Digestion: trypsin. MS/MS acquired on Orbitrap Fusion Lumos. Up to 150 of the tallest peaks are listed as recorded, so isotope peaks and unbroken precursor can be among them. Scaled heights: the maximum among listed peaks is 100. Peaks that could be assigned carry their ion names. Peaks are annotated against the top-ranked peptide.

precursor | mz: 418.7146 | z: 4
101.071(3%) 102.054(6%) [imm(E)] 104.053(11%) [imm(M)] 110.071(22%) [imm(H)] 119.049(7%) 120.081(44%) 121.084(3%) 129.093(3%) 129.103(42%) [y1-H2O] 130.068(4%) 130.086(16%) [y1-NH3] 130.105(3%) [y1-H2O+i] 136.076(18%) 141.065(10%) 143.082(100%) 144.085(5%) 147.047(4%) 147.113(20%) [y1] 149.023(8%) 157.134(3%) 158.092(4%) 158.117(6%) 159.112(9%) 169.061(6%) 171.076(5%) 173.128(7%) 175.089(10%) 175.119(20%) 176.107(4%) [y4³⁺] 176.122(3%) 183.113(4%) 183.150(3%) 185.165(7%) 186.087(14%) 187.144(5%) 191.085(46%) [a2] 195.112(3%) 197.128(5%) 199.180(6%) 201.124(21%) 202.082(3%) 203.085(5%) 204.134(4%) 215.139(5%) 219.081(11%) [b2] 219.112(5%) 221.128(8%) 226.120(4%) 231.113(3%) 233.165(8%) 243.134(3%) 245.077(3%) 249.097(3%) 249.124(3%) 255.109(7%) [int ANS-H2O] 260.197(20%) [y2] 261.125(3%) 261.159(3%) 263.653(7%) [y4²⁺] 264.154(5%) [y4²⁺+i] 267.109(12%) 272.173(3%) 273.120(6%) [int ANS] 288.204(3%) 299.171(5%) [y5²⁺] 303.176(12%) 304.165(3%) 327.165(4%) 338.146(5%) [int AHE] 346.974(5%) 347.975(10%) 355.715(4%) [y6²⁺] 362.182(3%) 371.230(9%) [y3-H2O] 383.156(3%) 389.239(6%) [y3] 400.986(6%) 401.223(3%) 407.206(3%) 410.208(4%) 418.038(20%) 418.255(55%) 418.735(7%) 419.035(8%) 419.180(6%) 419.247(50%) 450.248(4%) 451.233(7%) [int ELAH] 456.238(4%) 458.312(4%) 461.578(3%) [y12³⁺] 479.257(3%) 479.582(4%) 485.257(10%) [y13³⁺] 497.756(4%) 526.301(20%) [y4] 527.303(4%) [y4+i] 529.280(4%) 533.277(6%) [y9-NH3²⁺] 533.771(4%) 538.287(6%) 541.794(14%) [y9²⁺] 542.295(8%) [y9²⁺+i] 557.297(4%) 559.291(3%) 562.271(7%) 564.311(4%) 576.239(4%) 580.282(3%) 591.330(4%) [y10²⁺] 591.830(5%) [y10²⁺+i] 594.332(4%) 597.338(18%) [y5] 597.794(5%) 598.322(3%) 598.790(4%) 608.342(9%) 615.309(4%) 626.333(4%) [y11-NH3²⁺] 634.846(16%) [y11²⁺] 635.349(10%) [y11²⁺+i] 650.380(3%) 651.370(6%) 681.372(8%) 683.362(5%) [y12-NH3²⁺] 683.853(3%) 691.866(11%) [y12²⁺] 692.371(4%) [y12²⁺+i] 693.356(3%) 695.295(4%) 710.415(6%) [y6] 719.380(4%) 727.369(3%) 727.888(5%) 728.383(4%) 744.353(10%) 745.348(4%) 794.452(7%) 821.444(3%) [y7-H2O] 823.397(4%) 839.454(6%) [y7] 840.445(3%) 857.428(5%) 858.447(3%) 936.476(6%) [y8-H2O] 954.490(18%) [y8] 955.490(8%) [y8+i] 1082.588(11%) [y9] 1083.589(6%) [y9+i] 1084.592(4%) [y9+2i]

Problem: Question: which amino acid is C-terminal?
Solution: K, that is, lysine.

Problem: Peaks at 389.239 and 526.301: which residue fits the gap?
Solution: With a residue mass of 137.059, histidine (H) matches the gap of 137.062.

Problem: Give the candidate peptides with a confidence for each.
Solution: SMANSVKDELAHELK (99%)